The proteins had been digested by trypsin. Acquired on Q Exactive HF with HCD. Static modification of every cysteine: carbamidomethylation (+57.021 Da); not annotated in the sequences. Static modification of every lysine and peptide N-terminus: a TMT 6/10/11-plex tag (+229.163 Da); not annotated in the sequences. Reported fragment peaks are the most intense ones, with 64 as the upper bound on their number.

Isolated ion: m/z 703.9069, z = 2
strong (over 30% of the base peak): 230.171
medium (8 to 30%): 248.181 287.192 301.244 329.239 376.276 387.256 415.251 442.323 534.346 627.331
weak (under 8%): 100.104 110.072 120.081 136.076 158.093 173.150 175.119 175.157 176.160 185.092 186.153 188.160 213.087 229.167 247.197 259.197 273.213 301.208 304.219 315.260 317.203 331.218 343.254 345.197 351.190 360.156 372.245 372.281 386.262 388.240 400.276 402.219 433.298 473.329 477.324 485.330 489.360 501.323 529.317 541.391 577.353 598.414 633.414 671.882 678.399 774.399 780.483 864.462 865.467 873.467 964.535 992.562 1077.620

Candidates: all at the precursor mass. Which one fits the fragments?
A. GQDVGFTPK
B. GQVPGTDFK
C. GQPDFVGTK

C.

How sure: near certain
Fragment ions: immonium F 120.081, intact tag 230.171, a1 259.197, b1 287.192, int. PDF 360.156, y1 376.276, a2 387.256, b2 415.251, y2 477.324, y3 534.346, b4 627.331, y4 633.414, b5 774.399, y5 780.483, b6 873.467, y7 992.562